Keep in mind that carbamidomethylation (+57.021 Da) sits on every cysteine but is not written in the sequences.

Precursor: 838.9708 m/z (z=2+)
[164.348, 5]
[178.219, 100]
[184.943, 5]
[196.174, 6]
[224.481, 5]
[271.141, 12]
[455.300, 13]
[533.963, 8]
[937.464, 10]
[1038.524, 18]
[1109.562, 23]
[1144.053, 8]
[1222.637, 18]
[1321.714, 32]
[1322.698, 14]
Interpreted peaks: y10 at 1038.524; y11 at 1109.562; y12 at 1222.637; y13 at 1321.714; b3 at 455.300
Proposed peptide: LK[GG]VLATAFDTTLGGR (prob. 90%)
Calculated mass: 1675.9257 Da
Precursor error: +0.8 ppm
Intensity explained: 38%
Cleavages seen: 4 of 14
From protein: Heat shock 70 kDa protein 4 (HSPA4, P34932)
Protein positions: 220-234
Order taken from the database: L1-K2, T6-R15

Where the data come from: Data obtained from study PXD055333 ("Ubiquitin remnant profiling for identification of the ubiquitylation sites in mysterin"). Species of origin: Homo sapiens. Sample details: strain: HEK293T; material: cells; genotype: mysterin ATPase mutant (K2426A/K2775A) overexpression; extract: K-ε-GG ubiquitin remnant peptide enrichment. Peptides were produced with trypsin as the protease. Note that the data were acquired on Orbitrap Fusion Lumos with HCD fragmentation.